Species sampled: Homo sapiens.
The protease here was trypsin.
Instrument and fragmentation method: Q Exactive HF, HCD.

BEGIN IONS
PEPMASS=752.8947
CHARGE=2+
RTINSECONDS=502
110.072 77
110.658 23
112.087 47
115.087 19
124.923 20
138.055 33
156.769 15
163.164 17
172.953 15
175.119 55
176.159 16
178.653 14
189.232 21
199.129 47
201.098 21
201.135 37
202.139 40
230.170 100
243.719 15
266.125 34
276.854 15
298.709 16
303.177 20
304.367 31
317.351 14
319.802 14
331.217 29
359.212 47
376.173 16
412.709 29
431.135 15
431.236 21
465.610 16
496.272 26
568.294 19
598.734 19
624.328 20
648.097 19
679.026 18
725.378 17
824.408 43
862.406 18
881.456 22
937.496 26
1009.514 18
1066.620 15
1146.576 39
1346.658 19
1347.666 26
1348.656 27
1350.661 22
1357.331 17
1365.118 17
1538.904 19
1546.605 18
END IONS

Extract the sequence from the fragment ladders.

Precursor: m/z 752.8947; charge: 2+; neutral mass: 1503.775 Da.

Reading from the C-terminal end, the y series starts at water plus a proton (19.018):
y1 175.119: +156.101 = R
y2 303.177: +128.058 = Q
y3 431.236: +128.059 = Q
y4 568.294: +137.058 = H
y? 881.456: +313.162 = an unresolved gap
y? 1009.514: +128.058 = Q
y? 1146.576: +137.062 = H
Interval from the last y ion to the full peptide (MH+): 358.21 = E with the terminal +229.16

With a proton (1.007) as the starting point, the b ladder from the N-terminus reads:
b1 359.212: +358.205 = E with the terminal +229.16
b2 496.272: +137.060 = H
b3 624.328: +128.056 = Q
b5 824.408: +200.080 = a gap that may be A + E (this step gives no order)
b6 937.496: +113.088 = L/I

Reading, N- to C-terminus: (tmt)-EHQ{200.080}LHQQR (unresolved stretches are given as masses). Each L may be isoleucine.

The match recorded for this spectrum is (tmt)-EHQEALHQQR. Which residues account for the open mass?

Gap 200.080 -> EA (200.080)
Peptide mass: 1503.775 Da (calculated).

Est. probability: 99%
Peak identities: 110.072: imm. H; 112.087: imm. R-NH3; 175.119: y1; 230.170: cleaved tag; 303.177: y2; 331.217: a1; 359.212: b1; 412.709: b5^2; 431.236: y3; 496.272: b2; 568.294: y4; 624.328: b3; 824.408: b5; 881.456: y7; 937.496: b6; 1009.514: y8; 1146.576: y9